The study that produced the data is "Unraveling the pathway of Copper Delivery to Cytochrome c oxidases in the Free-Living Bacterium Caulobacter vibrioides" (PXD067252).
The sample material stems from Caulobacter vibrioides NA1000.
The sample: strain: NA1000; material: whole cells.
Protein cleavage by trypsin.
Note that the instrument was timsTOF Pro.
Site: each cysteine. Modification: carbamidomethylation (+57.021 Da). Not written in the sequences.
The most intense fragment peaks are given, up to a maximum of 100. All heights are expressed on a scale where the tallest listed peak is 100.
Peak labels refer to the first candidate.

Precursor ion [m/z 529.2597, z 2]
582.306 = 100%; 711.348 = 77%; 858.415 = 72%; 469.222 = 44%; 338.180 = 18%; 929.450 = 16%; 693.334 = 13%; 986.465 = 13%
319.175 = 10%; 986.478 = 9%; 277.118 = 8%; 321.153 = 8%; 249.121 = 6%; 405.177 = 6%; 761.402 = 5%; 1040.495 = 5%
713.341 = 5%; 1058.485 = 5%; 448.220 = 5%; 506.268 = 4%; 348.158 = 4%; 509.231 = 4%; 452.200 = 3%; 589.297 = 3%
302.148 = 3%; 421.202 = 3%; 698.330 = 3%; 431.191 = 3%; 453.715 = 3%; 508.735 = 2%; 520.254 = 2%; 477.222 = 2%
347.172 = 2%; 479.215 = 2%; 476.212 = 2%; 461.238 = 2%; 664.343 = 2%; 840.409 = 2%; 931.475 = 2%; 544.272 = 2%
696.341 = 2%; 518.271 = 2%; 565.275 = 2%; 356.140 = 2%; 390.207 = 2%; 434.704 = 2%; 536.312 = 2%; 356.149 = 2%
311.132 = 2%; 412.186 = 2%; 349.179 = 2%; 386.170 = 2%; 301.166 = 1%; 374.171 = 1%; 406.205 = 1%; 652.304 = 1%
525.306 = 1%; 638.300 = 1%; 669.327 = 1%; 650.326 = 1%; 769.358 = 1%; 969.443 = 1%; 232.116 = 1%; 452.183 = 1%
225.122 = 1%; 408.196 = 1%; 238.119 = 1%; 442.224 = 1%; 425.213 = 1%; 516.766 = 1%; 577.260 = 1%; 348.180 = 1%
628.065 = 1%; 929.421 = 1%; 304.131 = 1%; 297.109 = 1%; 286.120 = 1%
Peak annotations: int FE-CO 249.121, int FE 277.118, a4 319.175, y2-NH3 321.153, y2 338.180, b4 347.172, int ELM 374.171, int GAFE 405.177, int LMY 408.196, y6-NH3^2 421.202, a5 448.220, y3-NH3 452.200, int AFEL 461.238, y3 469.222, b5 476.212, prec-H2O^2 520.254, y4-NH3 565.275, y4 582.306, b6 589.297, y5-H2O 693.334, y5 711.348, y6-H2O 840.409, y6 858.415, y7 929.450, y8-NH3 969.443, y8 986.478
Proposed sequence: AGAFELMYR (almost certain)
Elemental formula: C48H72N12O13S
Calculated monoisotopic mass: 1056.5063 Da
Precursor mass error: -1.3 ppm
Matched intensity: 79%
Bonds covered: 7 of 8
From protein: Transcription antitermination protein NusB (nusB, B8H535)
Position in protein: 100-108
Observed mass: 1056.505 Da
Order not fixed by the main ion series: Y8-R9